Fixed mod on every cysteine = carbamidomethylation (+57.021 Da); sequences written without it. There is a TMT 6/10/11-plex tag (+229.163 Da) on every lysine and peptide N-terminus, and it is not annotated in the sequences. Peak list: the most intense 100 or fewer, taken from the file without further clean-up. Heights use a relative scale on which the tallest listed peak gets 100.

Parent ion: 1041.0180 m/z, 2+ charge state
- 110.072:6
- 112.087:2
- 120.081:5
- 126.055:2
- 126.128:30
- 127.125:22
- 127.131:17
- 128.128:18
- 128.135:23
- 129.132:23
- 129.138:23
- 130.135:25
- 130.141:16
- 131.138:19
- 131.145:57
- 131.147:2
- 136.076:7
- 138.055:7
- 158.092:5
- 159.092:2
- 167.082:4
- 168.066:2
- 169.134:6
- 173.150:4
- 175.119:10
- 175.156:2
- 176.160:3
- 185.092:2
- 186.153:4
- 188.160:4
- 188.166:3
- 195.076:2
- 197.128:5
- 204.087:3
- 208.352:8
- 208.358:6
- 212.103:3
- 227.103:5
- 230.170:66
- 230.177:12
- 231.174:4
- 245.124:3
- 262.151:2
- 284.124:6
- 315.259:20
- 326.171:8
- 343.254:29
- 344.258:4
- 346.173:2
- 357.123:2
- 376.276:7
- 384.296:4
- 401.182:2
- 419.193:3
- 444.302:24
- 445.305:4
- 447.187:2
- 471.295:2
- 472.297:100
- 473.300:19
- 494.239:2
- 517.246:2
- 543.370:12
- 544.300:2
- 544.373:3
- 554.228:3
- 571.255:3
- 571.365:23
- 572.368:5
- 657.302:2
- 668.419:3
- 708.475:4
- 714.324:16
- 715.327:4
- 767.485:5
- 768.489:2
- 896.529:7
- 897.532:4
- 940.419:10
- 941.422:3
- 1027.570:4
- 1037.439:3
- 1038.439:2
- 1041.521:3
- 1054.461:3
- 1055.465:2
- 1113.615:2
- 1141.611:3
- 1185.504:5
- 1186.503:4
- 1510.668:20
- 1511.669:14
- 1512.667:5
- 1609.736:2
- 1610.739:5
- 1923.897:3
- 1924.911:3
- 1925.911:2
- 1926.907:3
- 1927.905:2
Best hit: LEVPVEMNPEGYMTSR (very strong)
Modifications: only the fixed ones
Elemental formula: C87[13C]4H146N21[15N]O29S2
Monoisotopic mass: 2080.0172 Da
Precursor error: +2.0 ppm
Backbone bonds with an ion: 13 of 15
Protein match: Basal cell adhesion molecule (BCAM, P50895)
Protein positions: 192-207
Peaks accounted for: y1+ +R 175.119, y2+ +S 262.151, y4+ +MT 494.239, y5+ +Y 657.302, y6+ +G 714.324, y8+ +PE 940.419, y9+ +N 1054.461, y10+ +M 1185.504, y13+ +PVE 1510.668, y14+ +V 1609.736, b1+ +L 343.254, b2+ +E 472.297, b3+ +V 571.365, b4+ +P 668.419, b5+ +V 767.485, b6+ +E 896.529, b7+ +M 1027.570, b8+ +N 1141.611, y1-NH3+ 158.092, y2-NH3+ 245.124, y3-NH3+ 346.173, y9-NH3+ 1037.439, a1+ 315.259, a2+ 444.302, a3+ 543.370, a8+ 1113.615, VP-CO internal 169.134, VP internal 197.128, NP internal 212.103, PE internal 227.103, PEG internal 284.124, EVP internal 326.171, PEGY internal 447.187, PVEMN internal 571.255, Imm-R-NH3 112.087, Imm-Y 136.076, intact tag 230.170, tag reporter 126.128, tag reporter 127.125, tag reporter 127.131, tag reporter 128.128, tag reporter 128.135, tag reporter 129.132, tag reporter 129.138, tag reporter 130.135, tag reporter 130.141, tag reporter 131.138, tag reporter 131.145, tag reporter 131.147, intact tag iso1 231.174, b1+ iso1 344.258, a2+ iso1 445.305, b2+ iso1 473.300, a3+ iso1 544.373, b3+ iso1 572.368, y6+ iso1 715.327, b5+ iso1 768.489, b6+ iso1 897.532, y8+ iso1 941.422, y9-NH3+ iso1 1038.439, y9+ iso1 1055.465, y10+ iso1 1186.503, y13+ iso1 1511.669, y13+ iso2 1512.667

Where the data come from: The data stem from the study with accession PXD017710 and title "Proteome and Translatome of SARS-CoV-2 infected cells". The sample derives from Homo sapiens. Proteins were digested with trypsin. Spectra were recorded on Q Exactive HF using HCD fragmentation.